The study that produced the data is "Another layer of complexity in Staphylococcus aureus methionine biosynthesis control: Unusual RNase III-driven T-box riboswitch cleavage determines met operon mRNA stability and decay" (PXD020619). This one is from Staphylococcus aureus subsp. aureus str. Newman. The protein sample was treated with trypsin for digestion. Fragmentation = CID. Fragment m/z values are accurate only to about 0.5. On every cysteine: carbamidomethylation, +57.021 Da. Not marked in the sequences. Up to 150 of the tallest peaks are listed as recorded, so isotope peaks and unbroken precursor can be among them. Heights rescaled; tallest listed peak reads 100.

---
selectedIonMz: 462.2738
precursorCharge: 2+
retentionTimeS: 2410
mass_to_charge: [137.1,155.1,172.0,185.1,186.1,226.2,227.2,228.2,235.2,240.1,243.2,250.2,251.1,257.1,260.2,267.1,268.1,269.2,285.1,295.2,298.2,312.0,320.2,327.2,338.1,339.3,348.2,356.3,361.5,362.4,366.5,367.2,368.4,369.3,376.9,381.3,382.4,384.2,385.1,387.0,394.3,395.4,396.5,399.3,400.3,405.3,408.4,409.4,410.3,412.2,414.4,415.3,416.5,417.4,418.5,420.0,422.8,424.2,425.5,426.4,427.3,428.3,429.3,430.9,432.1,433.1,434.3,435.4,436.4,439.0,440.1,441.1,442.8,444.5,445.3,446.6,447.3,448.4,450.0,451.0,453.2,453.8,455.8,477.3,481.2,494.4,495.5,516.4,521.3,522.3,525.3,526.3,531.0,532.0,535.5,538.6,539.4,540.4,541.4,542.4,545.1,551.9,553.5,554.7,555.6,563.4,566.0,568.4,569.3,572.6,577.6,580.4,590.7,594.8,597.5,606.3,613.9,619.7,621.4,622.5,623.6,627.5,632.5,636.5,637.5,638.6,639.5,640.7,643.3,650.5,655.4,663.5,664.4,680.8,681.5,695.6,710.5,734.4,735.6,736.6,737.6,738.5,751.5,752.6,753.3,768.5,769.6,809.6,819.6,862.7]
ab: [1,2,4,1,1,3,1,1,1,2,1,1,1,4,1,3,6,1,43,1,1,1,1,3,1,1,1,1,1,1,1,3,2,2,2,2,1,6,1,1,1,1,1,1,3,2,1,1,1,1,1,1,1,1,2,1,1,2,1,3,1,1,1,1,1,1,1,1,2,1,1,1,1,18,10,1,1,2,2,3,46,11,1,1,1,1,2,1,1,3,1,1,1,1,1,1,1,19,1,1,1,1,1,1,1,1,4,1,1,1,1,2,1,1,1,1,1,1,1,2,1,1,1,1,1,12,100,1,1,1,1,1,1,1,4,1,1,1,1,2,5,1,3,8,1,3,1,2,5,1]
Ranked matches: {"NGIVNVTAK[+8.0142]": "firm"}
PTMs: a heavy SILAC label on K9 | Chemical formula: C33[13C]6H70N10[15N]2O13 | Monoisotopic mass: 922.5327 Da | Precursor mass error: +0.3 ppm | Intensity explained: 57% | Cleavages seen: 7 of 8 | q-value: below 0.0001 | Protein: Chaperone protein DnaK (dnaK, A6QHC3) | Measured neutral mass: 922.533 Da
Assignments:
b2: 172.0
y2: 226.2
a3: 257.1
b3-H2O: 267.1
b3-NH3: 268.1
b3: 285.1
y3: 327.2
b4-NH3: 367.2
y7^2: 376.9
b4: 384.2
b4 isotope: 385.1
y8^2: 405.3
y4: 426.4
y4 isotope: 427.3
parent-H2O^2: 453.2
y5-H2O: 522.3
y5: 540.4
y5 isotope: 541.4
y6: 639.5
y6 isotope: 640.7
b7-NH3: 681.5
b8-H2O: 751.5
y8: 809.6